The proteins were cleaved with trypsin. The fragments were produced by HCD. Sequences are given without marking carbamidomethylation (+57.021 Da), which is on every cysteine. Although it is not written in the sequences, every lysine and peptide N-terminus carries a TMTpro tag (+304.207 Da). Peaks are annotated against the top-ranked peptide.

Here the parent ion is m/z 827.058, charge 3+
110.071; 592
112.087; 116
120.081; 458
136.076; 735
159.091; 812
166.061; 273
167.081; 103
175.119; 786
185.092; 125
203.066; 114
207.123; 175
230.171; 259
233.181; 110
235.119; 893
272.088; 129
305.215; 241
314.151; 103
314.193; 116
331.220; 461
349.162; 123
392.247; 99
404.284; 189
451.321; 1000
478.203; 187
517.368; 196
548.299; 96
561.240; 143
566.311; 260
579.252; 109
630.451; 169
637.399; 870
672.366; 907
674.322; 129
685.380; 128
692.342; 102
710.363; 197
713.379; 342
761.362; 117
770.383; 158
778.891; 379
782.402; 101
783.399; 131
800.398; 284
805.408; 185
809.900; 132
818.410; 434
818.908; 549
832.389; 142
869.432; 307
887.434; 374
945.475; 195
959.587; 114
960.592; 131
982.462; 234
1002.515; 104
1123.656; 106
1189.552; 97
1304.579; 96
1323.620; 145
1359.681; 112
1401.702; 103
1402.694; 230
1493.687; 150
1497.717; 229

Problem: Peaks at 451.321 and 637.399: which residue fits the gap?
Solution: Here the gap is 186.078, a match for tryptophan (W) with its residue mass of 186.079.

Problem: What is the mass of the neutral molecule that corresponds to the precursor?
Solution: A neutral mass of 2478.152 Da follows from (m/z − 1.00728) × 3.

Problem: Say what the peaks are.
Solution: 451.32 is y1 +K | 637.40 is y2 +W | 1002.52 is y5 +DSY | 392.25 is b1 +S | 566.31 is b3 +SS | 713.38 is b4 +F | 887.43 is b6 +SS | 548.30 is b3-H2O | 782.40 is b5-H2O | 869.43 is b6-H2O | 685.38 is a4 | 120.08 is imm(F) | 136.08 is imm(Y) | 159.09 is imm(W) | 305.22 is tag ion

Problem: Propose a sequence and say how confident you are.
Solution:
1. SSSFSSWDDSSDSYWK [99%]

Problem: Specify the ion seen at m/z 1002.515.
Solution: At m/z 1002.515 the ion is y5, which denotes the last 5 residues (DSYWK), charge 1+.

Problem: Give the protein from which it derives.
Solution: ADP-ribosylation factor GTPase-activating protein 3 (ARFGAP3, Q9NP61), residues 365 to 380.

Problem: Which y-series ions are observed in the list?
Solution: y1, y2 and y5.

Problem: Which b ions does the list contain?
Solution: b1, b3, b4 and b6.